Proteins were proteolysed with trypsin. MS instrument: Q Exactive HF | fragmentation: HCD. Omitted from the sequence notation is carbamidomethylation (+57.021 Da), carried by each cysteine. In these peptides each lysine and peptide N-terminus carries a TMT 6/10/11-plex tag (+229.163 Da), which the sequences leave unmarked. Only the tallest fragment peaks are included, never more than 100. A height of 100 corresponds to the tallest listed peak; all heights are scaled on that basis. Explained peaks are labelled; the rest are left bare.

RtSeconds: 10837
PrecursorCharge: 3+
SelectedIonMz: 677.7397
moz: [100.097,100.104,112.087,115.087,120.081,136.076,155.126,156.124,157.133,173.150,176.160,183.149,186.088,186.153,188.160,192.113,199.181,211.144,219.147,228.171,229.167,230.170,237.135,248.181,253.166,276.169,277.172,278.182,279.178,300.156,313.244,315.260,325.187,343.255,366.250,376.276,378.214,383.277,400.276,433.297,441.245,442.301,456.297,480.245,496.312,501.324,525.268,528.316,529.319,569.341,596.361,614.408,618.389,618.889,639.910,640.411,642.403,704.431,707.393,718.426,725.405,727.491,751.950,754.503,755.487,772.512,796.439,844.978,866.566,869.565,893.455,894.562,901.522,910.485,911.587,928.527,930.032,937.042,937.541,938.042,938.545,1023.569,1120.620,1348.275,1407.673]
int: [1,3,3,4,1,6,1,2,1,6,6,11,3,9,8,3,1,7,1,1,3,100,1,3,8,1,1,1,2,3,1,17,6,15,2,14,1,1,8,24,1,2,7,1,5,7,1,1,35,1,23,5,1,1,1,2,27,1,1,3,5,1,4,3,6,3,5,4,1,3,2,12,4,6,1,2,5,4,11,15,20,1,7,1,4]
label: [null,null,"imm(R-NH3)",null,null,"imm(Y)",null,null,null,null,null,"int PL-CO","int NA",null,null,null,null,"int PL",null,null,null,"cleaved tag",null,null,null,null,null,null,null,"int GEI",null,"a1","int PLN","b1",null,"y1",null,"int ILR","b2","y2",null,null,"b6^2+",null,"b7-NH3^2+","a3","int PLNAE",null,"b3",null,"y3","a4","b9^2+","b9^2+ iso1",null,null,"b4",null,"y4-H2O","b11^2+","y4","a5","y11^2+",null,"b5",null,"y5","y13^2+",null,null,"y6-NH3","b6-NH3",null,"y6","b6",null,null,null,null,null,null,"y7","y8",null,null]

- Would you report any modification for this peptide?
  Modifications to report: none.

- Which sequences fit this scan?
  1) LGEILRPLNAEYGK: almost certain

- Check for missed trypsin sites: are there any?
  Missed sites: 0.

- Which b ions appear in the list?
  b1, b2, b3, b4, b5, b6, b9 and b11.

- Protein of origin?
  Photosystem II reaction center protein H (psbH, Q4G3C2), residues 7 to 20.